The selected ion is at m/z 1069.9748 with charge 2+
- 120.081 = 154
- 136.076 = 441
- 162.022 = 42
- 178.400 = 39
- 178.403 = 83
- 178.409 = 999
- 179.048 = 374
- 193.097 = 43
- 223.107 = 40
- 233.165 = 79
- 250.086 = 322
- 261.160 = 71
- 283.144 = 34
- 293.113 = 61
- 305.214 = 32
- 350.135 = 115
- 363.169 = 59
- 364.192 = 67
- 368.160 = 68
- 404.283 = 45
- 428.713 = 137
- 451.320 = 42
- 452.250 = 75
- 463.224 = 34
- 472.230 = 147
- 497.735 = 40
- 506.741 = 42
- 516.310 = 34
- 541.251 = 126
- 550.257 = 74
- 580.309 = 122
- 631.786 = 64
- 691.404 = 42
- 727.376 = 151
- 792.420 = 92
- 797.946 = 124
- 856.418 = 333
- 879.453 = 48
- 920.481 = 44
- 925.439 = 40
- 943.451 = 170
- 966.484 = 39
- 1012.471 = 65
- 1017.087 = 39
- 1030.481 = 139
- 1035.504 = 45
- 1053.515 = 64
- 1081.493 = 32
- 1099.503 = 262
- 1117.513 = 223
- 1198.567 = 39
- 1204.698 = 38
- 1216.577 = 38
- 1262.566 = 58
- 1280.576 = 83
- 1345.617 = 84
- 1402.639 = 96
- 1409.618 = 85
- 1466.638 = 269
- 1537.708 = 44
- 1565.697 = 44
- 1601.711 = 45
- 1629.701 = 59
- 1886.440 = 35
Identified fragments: 179.048 y1 | 250.086 y2 | 363.169 y3 | 452.250 b1 | 580.309 b2 | 727.376 b3 | 856.418 b4 | 943.451 b5 | 1030.481 b6 | 1117.513 b7 | 1280.576 b8 | 1409.618 b9 | 1466.638 b10 | 1629.701 b11 | 516.310 b2-64 | 792.420 b4-64 | 879.453 b5-64 | 925.439 b5-18 | 966.484 b6-64 | 1012.471 b6-18 | 1053.515 b7-64 | 1099.503 b7-18 | 1216.577 b8-64 | 1262.566 b8-18 | 1345.617 b9-64 | 1402.639 b10-64 | 1565.697 b11-64 | 1601.711 a11 | 233.165 internal FL-28 | 261.160 internal FL | 293.113 internal YE | 350.135 internal YEG | 368.160 internal GYF | 120.081 imm(F) | 136.076 imm(Y) | 305.214 whole tag
Proposed peptide: (tmtpro)-M(ox)QFESSSYEGYFLAC(cam) (99%)
Modifications: a TMTpro tag on the N-terminus, oxidation on M1 and carbamidomethylation on C15 | Formula: C89[13C]7H136N18[15N]2O31S2 | Bonds covered: 14 of 14 | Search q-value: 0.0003 | From protein: Interleukin-18 (IL18, Q14116) | Residues: 149-163 | Species: Homo sapiens | Measured neutral mass: 2137.935 Da | Peptide ends: one end was not made by the enzyme

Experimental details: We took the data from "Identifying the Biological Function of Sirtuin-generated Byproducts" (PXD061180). Origin (species): Homo sapiens. Sample details: strain: HCT116; material: cell lysate; extract: soluble fraction after 48-58 °C heat gradient; multiplexed treatments: water control, O-acetyl-ADP-ribose, ADP-ribose, nicotinamide, NAD, AMP (1 mM each). Enzyme used for proteolysis: trypsin. MS/MS on Orbitrap Fusion Lumos, fragmentation by HCD.